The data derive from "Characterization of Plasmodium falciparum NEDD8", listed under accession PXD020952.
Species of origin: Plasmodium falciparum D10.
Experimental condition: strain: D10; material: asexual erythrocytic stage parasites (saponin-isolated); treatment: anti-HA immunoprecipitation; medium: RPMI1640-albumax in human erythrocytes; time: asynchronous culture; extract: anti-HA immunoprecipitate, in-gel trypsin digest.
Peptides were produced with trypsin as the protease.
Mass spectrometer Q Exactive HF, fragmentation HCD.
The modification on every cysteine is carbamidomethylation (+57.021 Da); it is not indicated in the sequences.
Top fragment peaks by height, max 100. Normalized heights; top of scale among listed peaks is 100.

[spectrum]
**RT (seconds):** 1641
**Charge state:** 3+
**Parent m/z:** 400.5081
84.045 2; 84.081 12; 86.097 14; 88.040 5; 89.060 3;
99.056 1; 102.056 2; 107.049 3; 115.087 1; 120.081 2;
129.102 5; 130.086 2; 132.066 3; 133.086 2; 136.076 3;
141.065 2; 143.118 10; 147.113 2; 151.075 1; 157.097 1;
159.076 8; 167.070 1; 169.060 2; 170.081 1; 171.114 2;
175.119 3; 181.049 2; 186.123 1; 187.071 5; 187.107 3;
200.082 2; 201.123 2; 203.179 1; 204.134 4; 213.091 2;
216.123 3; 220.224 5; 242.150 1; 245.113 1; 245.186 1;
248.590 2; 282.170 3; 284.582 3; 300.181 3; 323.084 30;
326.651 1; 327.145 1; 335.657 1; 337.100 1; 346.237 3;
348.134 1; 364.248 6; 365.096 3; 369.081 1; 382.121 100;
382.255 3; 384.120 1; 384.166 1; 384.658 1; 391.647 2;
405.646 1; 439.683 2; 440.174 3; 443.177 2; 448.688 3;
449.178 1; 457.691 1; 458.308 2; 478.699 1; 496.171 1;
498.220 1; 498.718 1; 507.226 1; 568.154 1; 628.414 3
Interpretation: DAVEDLESVGK plus a calcium ion in place of two protons (+37.947 Da), site not determined
Conf.: tentative
Observed mass: 1198.502 Da
Assigned peaks: [(86.097, "immonium L/I"), (84.081, "immonium K-NH3"), (159.076, "a2"), (187.071, "b2"), (129.102, "y1-H2O"), (88.040, "a1"), (204.134, "y2"), (448.688, "y8-H2O 2+"), (187.107, "y2-NH3"), (147.113, "y1"), (102.056, "immonium E"), (130.086, "y1-NH3"), (169.060, "b2-H2O"), (84.045, "immonium E-H2O"), (498.718, "y9-NH3 2+"), (186.123, "y2-H2O"), (498.220, "y9-H2O 2+"), (335.657, "y6 2+"), (457.691, "y8 2+"), (326.651, "y6-H2O 2+"), (384.658, "y7-NH3 2+"), (507.226, "y9 2+"), (449.178, "y8-NH3 2+"), (327.145, "y6-NH3 2+"), (384.166, "y7-H2O 2+")]